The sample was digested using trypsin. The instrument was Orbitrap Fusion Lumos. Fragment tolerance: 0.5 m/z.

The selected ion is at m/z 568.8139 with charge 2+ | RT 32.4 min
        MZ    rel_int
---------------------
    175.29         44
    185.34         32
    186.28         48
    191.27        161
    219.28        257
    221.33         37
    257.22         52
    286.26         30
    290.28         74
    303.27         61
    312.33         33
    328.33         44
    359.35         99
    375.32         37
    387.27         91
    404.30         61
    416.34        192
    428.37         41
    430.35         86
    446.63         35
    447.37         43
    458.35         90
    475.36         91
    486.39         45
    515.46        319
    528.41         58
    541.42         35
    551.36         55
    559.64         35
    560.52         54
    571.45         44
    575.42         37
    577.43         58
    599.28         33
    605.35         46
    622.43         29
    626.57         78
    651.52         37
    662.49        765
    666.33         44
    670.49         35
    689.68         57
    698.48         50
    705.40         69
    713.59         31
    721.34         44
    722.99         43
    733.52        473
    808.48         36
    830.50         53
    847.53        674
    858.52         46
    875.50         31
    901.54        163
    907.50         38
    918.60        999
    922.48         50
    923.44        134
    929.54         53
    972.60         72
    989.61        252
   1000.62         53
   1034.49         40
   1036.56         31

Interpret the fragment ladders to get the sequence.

Converting the precursor at m/z 568.8139 (2+) to neutral mass gives 1135.613 Da.

y ions in order from the C-terminus, measured from water plus a proton (19.018):
y1 175.29: +156.27 = R
y2 303.27: +127.98 = K/Q
y3 416.34: +113.07 = L/I
y4 515.46: +99.12 = V
y5 662.49: +147.03 = F
y6 733.52: +71.03 = A
y7 847.53: +114.01 = N
y8 918.60: +71.07 = A
y9 989.61: +71.01 = A
Spacing between the final y ion and MH+: 147.01 = F

From the N-terminus, the b series, with one proton (1.007) as its origin:
b2 219.28: +218.27 = a gap (could be A + F, or A + M(+15.99), or M + S, in either order)
b3 290.28: +71.00 = A
b4 404.30: +114.02 = N
b5 475.36: +71.06 = A
b6 622.43: +147.07 = F

The peptide assignment is FAANAFVIQR, for which the calculated mass is 1135.614 Da. Caveat: nothing in these steps tells L from I or K from Q.

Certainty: near certain
Fragment annotation: 918.60: y8, 662.49: y5, 847.53: y7, 733.52: y6, 515.46: y4, 219.28: b2, 989.61: y9, 416.34: y3, 901.54: y8-NH3, 191.27: a2, 387.27: b4-NH3, 475.36: b5, 458.35: b5-NH3, 290.28: b3, 972.60: y9-NH3, 404.30: b4, 303.27: y2, 830.50: y7-NH3, 605.35: b6-NH3, 175.29: y1, 286.26: y2-NH3, 622.43: b6